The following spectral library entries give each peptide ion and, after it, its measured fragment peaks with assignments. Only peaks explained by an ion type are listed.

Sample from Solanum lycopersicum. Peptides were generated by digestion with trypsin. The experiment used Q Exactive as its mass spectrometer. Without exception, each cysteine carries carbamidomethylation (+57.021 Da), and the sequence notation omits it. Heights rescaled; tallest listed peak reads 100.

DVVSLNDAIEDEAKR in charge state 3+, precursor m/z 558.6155
175.119	30	y1+
187.108	100	a2+
215.103	38	b2+
301.114	5	int NDA
572.273	9	y10-NH3++
618.325	7	y5+
680.841	6	y12++
747.362	37	y6+
931.486	27	y8+
1046.513	10	y9+
1160.565	19	y10+
Est. probability: 99%

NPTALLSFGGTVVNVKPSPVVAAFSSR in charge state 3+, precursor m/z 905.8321
120.081	3	Imm-F
175.119	3	y1+
184.108	6	a2+
195.076	9	b2-NH3+
212.103	18	b2+
214.119	3	int VN
227.175	2	int LL
270.145	3	int PTA
295.140	11	b3-H2O+
313.151	6	b3+
313.185	3	int VVN
366.178	22	b4-H2O+
367.158	10	b4-NH3+
383.230	4	int PTAL
384.189	18	b4+
469.275	3	a5+
480.243	12	b5-NH3+
497.271	22	b5+
567.291	2	y5+
593.331	3	b6-NH3+
610.354	9	b6+
623.354	8	y12++
638.329	6	y6+
779.446	3	y15++
908.006	3	y18++
933.510	7	y9+
936.522	16	y19++
1010.056	14	y20++
1020.548	2	y10+
1031.081	3	b21-NH3++
1053.575	38	y21++
1099.578	2	y11-H2O+
1110.116	22	y22++
1117.599	100	y11+
1166.661	11	y23++
1167.155	19	y23++ M+1
1202.180	9	y24++
1245.696	30	y12+
1252.708	3	y25++
1344.767	10	y13+
1441.784	3	y14-NH3+
1458.807	19	y14+
1557.868	7	y15+
1558.876	8	y15+ M+1
Est. probability: 99%